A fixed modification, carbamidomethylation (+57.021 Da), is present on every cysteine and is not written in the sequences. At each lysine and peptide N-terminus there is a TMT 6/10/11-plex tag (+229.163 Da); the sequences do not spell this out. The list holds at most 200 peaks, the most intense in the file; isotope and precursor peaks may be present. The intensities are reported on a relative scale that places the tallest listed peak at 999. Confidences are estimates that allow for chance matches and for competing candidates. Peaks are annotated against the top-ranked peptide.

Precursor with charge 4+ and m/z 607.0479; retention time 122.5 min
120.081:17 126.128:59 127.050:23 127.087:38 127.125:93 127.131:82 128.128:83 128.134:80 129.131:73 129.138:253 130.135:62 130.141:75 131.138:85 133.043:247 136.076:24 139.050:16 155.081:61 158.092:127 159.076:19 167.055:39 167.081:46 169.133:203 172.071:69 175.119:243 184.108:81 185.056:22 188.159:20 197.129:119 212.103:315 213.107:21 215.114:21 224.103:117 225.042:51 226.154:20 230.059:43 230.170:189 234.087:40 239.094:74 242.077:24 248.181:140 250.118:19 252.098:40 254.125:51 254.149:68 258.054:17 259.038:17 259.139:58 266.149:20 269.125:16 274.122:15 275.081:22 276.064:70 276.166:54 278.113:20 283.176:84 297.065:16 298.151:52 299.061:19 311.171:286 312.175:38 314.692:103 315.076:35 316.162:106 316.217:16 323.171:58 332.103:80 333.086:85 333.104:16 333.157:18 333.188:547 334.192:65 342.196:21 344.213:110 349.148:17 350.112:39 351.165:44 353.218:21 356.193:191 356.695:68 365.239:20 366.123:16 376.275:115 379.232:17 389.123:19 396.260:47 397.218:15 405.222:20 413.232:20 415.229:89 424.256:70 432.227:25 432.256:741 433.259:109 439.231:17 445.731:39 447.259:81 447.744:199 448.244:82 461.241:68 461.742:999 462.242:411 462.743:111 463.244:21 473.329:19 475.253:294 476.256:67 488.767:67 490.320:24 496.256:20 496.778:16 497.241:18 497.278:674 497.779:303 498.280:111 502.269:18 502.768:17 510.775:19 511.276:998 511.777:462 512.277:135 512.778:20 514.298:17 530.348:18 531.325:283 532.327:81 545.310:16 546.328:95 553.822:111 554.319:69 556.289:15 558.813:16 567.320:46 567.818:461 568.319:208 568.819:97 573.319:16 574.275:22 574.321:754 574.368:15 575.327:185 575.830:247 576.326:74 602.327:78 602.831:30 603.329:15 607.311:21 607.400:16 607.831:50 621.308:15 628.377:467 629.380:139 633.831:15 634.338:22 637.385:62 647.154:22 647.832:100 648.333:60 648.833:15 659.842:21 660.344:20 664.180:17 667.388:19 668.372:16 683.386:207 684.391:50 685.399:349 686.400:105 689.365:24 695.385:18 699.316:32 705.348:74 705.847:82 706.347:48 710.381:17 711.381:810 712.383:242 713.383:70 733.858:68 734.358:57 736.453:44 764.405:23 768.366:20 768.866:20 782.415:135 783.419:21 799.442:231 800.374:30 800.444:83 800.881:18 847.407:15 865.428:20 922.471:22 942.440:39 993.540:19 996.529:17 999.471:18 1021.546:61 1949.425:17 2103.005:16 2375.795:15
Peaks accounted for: y1 +R = 175.119, y2 +T = 276.166, y3 +G = 333.188, y4 +V = 432.256, y5 +V = 531.325, y6 +P = 628.377, y6^2 = 314.692, y7 +G = 685.399, y8 +N = 799.442, b1 +N = 344.213, b2 +M = 475.253, b3 +V = 574.321, b4 +H = 711.381, b4^2 = 356.193, b6 +PN = 922.471, b6^2 = 461.742, b7 +V = 1021.546, b7^2 = 511.276, b8^2 +I = 567.818, b9^2 +C = 647.832, b10^2 +D = 705.348, b11^2 +G = 733.858, y1-NH3 = 158.092, y2-NH3 = 259.139, y3-NH3 = 316.162, y4-NH3 = 415.229, y5-NH3 = 514.298, y7-H2O = 667.388, y7-NH3 = 668.372, y8-NH3 = 782.415, y9-NH3 = 942.440, y10-NH3 = 999.471, y15-H2O^2 = 800.374, b7-H2O^2 = 502.269, b8-H2O^2 = 558.813, a1 = 316.217, a2 = 447.259, a3 = 546.328, a4 = 683.386, GP-CO internal = 127.087, GP internal = 155.081, GT internal = 159.076, PV-CO internal = 169.133, NG internal = 172.071, PN-CO internal = 184.108, PV internal = 197.129, PN internal = 212.103, GPV internal = 254.149, NGP internal = 269.125, IC internal = 274.122, CN internal = 275.081, CD internal = 276.064, PNV internal = 311.171, GCN internal = 332.103, CDG internal = 333.086, GPVV internal = 353.218, GCNG internal = 389.123, PNVI internal = 424.256, PNVICD internal = 699.316, C(cam) immonium = 133.043, intact tag = 230.170, reporter ion = 126.128, reporter ion = 127.125, reporter ion = 127.131, reporter ion = 128.128, reporter ion = 128.134, reporter ion = 129.131, reporter ion = 129.138, reporter ion = 130.135, reporter ion = 130.141, reporter ion = 131.138, PN internal isotope = 213.107, PNV internal isotope = 312.175, GCN internal isotope = 333.104, y3 isotope = 334.192, b4^2 isotope = 356.695, y4 isotope = 433.259, b6^2 isotope = 462.242, b6^2 2nd isotope = 462.743, b6^2 3rd isotope = 463.244, b2 isotope = 476.256, b7-H2O^2 isotope = 502.768, b7^2 isotope = 511.777, b7^2 2nd isotope = 512.277, b7^2 3rd isotope = 512.778, y5 isotope = 532.327, b8^2 isotope = 568.319, b8^2 2nd isotope = 568.819, b3 isotope = 575.327, b3 2nd isotope = 576.326, y6 isotope = 629.380, b9^2 isotope = 648.333, b9^2 2nd isotope = 648.833, a4 isotope = 684.391, y7 isotope = 686.400, b10^2 isotope = 705.847, b10^2 2nd isotope = 706.347, b4 isotope = 712.383, b4 2nd isotope = 713.383, b11^2 isotope = 734.358, y8-NH3 isotope = 783.419, y8 isotope = 800.444, y15-H2O^2 isotope = 800.881
Top candidate: NMVHPNVICDGCNGPVVGTR
Match probability: 99%
Competing matches: nothing close
Calculated mass: 2424.1663 Da; Matched intensity: 77%; Cleavages seen: 18 of 19; Protein: Sequestosome-1 (SQSTM1, Q13501); Residues: 120-139; Protein's organism: Homo sapiens; Order not fixed by the main ion series: P5-N6

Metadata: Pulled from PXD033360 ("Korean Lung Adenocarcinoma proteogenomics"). The sample was obtained from Homo sapiens. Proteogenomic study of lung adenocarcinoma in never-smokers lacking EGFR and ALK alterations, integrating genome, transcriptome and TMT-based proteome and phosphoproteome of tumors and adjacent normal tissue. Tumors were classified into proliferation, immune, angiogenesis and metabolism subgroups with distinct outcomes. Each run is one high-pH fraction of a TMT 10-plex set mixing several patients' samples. The digestion used trypsin. Fragmentation by HCD; spectra measured on Q Exactive.